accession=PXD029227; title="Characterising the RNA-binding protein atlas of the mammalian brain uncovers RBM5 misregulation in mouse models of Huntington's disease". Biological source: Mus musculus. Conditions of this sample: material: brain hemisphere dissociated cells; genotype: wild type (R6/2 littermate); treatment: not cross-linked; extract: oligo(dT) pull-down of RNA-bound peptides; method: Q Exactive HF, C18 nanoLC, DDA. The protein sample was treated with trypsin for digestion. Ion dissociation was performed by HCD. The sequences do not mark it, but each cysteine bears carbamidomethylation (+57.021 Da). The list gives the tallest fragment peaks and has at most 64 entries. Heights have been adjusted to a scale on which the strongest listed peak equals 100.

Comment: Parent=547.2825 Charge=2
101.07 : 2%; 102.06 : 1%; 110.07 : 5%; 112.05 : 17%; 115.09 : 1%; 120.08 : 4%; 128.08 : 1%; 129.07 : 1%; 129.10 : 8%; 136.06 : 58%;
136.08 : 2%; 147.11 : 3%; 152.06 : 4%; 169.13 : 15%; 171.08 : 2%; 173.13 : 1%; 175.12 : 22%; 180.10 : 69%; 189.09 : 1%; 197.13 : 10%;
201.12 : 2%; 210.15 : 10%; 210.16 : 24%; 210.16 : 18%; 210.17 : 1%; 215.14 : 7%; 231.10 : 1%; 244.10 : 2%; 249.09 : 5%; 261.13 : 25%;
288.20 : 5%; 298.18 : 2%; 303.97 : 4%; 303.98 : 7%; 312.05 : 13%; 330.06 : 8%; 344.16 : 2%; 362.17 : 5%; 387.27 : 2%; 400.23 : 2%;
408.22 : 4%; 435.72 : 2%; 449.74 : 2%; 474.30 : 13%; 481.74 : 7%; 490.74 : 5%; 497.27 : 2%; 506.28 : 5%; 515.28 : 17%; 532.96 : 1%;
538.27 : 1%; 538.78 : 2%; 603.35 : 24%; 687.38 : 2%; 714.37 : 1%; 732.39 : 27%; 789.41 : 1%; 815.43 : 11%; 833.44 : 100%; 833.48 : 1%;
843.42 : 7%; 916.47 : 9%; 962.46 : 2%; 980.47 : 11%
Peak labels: 102.06 = Imm-E | 175.12 = y1+ | 197.13 = b2-CH4SO+ | 231.10 = int. TE | 249.09 = int. M[Oxidation]T | 261.13 = b2+ | 288.20 = y2+ | 298.18 = b3-CH4SO+ | 344.16 = b3-H2O+ | 362.17 = b3+ | 387.27 = y3+ | 408.22 = y7-H2O++ | 474.30 = y4+ | 481.74 = y8-H2O++ | 490.74 = y8++ | 515.28 = precursor-CH4SO++ | 538.27 = precursor-H2O++ | 603.35 = y5+ | 714.37 = y6-H2O+ | 732.39 = y6+ | 815.43 = y7-H2O+ | 833.44 = y7+ | 916.47 = y8-CH4SO+ | 962.46 = y8-H2O+ | 980.47 = y8+
Potential peptides:
  LM[Oxidation]TEESVIR	confident
Theoretical neutral mass: 1092.5485 Da | Mass error: +1.8 ppm | Intensity explained: 49% | Bond coverage: 8 of 8 | Protein match: Ethylmalonyl-CoA decarboxylase (Echdc1, Q9D9V3) | Organism: Mus musculus | Precursor neutral mass: 1092.550 Da | Order taken from the database: none